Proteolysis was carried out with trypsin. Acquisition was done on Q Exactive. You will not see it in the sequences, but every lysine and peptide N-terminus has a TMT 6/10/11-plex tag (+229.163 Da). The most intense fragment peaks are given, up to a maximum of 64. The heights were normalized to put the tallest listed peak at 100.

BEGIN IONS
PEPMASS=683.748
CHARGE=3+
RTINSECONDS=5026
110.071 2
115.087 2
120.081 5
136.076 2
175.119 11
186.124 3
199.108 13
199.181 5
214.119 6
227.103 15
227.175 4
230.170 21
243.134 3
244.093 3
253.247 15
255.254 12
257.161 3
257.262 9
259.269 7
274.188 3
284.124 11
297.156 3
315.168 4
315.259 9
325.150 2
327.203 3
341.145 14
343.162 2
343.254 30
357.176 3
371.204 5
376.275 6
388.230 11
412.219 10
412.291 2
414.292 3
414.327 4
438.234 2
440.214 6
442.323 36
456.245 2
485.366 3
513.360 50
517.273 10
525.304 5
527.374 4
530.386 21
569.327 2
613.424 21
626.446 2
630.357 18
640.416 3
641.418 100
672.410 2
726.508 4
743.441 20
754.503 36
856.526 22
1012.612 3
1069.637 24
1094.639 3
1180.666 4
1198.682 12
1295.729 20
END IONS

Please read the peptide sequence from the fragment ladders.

Precursor (3+) at m/z 683.748: neutral mass 2048.222 Da.

With water plus a proton (19.018) as the starting point, the y ladder from the C-terminus reads:
y1 175.119: +156.101 = R
y2 274.188: +99.069 = V
y3 388.230: +114.042 = N
y4 517.273: +129.043 = E
y5 630.357: +113.084 = L/I
y6 743.441: +113.084 = L/I
y7 856.526: +113.085 = L/I
y(n) 1012.612: +156.086 = possibly R, or G + V
y(n) 1069.637: +57.025 = G
y(n) 1198.682: +129.045 = E
y(n) 1295.729: +97.047 = P
Step from the final y ion to the whole peptide (MH+): 753.50 = a stretch of undetermined residues

The b series goes from the N-terminus, and its starting value is a proton (1.007):
b1 343.254: +342.247 = L/I with the terminal +229.16
b2 442.323: +99.069 = V
b3 513.360: +71.037 = A
b4 641.418: +128.058 = Q
b5 754.503: +113.085 = L/I
b(n) 1094.639: +340.136 = a stretch of undetermined residues

Given the precursor mass, the b ion at 1094.639 and the y ion at 1012.612 break bonds that are 57.01 apart: G
Given the precursor mass, the b ion at 1094.639 and the y ion at 856.526 break bonds that are 99.07 apart: V

The spectrum matches LVAQIPEGGVLLLENVR, whose calculated mass is 2048.220 Da. Caveat: nothing in these steps tells L from I.

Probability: 0.99
Assigned peaks: 175.119 (y1+), 274.188 (y2+), 388.230 (y3+), 517.273 (y4+), 630.357 (y5+), 743.441 (y6+), 856.526 (y7+), 1012.612 (y9+), 1069.637 (y10+), 1198.682 (y11+), 1295.729 (y12+), 343.254 (b1+), 442.323 (b2+), 513.360 (b3+), 641.418 (b4+), 754.503 (b5+), 1094.639 (b9+), 257.161 (y2-NH3+), 371.204 (y3-NH3+), 1180.666 (y11-H2O+), 315.259 (a1+), 414.327 (a2+), 485.366 (a3+), 613.424 (a4+), 726.508 (a5+), 186.124 (NV-CO internal), 199.108 (PE-CO internal), 199.181 (LL-CO internal), 214.119 (NV internal), 227.103 (PE internal), 227.175 (LL internal), 243.134 (LE internal), 244.093 (EN internal), 284.124 (PEG internal), 325.150 (ENV-H2O internal), 327.203 (GGVL internal), 341.145 (PEGG internal), 343.162 (ENV internal), 357.176 (LEN internal), 440.214 (PEGGV internal), 456.245 (LENV internal), 230.170 (whole tag)